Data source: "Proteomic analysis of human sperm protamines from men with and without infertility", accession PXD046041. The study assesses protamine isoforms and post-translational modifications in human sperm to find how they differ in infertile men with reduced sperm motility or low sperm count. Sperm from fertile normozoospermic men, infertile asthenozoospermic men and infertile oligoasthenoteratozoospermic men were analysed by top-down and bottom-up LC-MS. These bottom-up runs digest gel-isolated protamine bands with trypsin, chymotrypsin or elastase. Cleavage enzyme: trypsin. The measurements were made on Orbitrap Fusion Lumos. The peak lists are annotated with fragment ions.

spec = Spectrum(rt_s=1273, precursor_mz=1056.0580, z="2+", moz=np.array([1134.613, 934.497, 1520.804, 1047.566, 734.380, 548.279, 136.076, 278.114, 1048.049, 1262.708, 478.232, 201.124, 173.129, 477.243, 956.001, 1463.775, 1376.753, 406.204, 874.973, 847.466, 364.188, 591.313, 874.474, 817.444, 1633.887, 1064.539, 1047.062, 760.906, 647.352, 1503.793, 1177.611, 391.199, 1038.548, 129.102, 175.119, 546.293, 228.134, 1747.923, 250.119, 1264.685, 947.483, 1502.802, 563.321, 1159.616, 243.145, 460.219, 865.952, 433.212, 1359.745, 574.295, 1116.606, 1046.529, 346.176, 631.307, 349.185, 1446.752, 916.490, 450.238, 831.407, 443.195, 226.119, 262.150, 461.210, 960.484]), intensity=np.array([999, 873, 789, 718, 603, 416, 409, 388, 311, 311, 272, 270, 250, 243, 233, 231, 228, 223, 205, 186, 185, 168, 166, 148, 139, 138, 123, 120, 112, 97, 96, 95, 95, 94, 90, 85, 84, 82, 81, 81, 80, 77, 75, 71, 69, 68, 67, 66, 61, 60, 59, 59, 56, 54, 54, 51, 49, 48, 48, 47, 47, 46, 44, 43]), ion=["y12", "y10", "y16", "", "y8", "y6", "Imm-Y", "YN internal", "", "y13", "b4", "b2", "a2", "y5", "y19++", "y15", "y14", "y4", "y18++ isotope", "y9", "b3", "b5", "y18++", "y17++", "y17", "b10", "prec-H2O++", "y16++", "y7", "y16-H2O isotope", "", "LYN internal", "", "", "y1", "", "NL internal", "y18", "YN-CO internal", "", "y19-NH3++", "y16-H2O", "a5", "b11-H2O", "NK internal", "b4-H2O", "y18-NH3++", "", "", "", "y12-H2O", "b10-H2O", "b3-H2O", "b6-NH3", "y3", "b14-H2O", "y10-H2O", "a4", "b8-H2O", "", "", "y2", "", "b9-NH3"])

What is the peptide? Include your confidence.
SLYNLGSNKSISISVAAGSSR 0.99

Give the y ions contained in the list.
y1, y2, y3, y4, y5, y6, y7, y8, y9, y10, y12, y13, y14, y15, y16, y17, y18 and y19.

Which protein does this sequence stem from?
Keratin, type II cytoskeletal 2 oral (KRT76, Q01546), residues 57 to 77.

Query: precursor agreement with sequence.
The deviation from the calculated m/z of 1056.0582 is -0.2 ppm.